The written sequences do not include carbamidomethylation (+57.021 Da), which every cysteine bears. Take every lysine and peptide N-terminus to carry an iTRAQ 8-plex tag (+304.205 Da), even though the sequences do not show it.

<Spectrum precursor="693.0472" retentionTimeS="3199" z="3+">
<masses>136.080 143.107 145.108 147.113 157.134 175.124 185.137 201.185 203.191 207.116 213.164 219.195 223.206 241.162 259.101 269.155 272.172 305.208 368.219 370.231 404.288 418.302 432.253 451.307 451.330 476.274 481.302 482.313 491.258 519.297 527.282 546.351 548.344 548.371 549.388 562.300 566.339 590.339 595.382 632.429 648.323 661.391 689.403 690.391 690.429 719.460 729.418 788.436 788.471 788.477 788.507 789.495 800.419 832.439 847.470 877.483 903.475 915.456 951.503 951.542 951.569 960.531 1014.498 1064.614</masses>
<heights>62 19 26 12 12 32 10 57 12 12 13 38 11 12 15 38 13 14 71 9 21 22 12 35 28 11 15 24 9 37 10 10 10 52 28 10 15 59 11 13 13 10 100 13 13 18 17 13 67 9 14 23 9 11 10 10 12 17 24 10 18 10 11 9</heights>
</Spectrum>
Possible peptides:
1. LTLSPSGTLAAITDSLGR, probability 90%
Molecular formula: C83[13C]7H157N24[15N]O30 | Monoisotopic mass: 2076.1733 Da | Error: -25.8 ppm | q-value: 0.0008 | Precursor neutral mass: 2076.120 Da | Order taken from the database: T2-L3, P5-L9, A11-I12, T13-D14, S15-R18
Peak annotations:
| m/z | ion |
|---|---|
| 418.302 | b(1) |
| 719.460 | b(4) |
| 305.208 | intact tag |
| 632.429 | b(3) |
| 648.323 | y(6) |
| 432.253 | y(4) |
| 903.475 | y(9) |
| 832.439 | y(8) |

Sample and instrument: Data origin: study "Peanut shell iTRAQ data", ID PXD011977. The material is from Arachis hypogaea. Experimental condition: run type: fraction series; material: shell; extract: high-pH reversed-phase peptide fraction; itraq channels: mixed treatment conditions. Enzyme: trypsin. Tandem mass spectra were obtained on TripleTOF 5600.